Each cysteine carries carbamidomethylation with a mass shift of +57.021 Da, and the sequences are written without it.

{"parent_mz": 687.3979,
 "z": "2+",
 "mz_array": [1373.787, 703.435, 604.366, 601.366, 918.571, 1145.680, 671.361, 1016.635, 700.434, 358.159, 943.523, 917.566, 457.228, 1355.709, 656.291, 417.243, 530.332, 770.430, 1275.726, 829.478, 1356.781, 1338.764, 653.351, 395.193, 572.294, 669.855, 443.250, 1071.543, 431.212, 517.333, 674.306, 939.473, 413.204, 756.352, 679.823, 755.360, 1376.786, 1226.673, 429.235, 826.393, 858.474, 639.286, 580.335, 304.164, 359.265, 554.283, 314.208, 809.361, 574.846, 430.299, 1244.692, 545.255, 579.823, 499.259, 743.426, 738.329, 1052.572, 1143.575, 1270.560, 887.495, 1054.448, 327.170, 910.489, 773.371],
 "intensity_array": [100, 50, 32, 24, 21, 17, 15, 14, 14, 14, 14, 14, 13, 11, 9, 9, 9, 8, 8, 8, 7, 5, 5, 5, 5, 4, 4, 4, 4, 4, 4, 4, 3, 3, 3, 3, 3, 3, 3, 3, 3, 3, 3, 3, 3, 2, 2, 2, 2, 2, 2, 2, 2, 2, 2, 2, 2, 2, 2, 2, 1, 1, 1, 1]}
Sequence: VEEVK(+86.04)VSSAVLK
Est. probability: 0.90
Calculated mass: 1372.7813 Da
Mass error: -0.1 ppm
Bond coverage: 8 of 11
Protein: NADH dehydrogenase [ubiquinone] 1 alpha subcomplex subunit 8 (Ndufa8, Q9DCJ5)
Observed mass: 1372.781 Da
Peak labels: 1373.787 precursor | 703.435 y(7) | 604.366 y(6) | 1145.680 y(10) | 671.361 b(5) | 1016.635 y(9) | 358.159 b(3) | 917.566 y(8) | 457.228 b(4) | 770.430 b(6) | 653.351 b(5)-H2O | 572.294 EEVK(+86.04) internal | 443.250 EVK(+86.04) internal | 517.333 y(5) | 429.235 b(7)(2+) | 359.265 y(3) | 430.299 y(4) | 499.259 b(9)-H2O(2+)

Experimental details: In terms of species, the sample is from Mus musculus. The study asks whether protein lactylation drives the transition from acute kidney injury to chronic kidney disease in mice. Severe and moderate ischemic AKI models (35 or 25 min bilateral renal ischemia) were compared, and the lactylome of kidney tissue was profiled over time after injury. Sample conditions: material: kidney. Proteolytic enzyme: trypsin. Instrument: timsTOF Pro. These are deconvoluted peaks, so an ion of higher charge, the precursor included, can appear at its 1+ m/z.